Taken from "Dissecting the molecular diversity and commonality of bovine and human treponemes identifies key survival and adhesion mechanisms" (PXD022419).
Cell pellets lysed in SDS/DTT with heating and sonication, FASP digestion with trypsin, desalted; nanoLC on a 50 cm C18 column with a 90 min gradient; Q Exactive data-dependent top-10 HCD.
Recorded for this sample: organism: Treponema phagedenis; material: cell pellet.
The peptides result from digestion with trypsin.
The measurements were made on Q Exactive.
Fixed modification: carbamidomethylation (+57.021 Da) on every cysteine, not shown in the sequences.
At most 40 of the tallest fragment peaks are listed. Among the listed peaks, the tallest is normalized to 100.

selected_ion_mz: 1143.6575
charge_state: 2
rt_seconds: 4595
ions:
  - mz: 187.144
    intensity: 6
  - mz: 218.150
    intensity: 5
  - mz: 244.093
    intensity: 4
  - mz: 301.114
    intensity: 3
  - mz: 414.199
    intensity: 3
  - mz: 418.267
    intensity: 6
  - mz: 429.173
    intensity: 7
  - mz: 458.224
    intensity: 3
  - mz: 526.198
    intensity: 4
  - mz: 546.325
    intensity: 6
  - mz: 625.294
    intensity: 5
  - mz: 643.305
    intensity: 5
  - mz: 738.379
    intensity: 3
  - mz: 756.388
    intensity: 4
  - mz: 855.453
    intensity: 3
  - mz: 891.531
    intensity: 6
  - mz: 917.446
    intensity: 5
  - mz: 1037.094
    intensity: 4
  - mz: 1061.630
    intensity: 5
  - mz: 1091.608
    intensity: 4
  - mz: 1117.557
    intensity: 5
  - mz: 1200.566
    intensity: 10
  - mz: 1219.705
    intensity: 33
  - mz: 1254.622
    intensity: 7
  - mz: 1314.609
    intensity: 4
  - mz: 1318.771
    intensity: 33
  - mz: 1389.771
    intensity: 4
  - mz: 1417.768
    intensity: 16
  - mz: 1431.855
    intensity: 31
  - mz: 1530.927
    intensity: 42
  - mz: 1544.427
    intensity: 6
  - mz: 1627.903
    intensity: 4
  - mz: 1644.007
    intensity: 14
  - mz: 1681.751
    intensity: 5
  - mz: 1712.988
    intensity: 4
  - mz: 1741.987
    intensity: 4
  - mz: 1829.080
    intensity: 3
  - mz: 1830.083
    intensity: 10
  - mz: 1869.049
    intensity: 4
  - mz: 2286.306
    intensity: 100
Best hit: unknown
Neutral mass: 2285.300 Da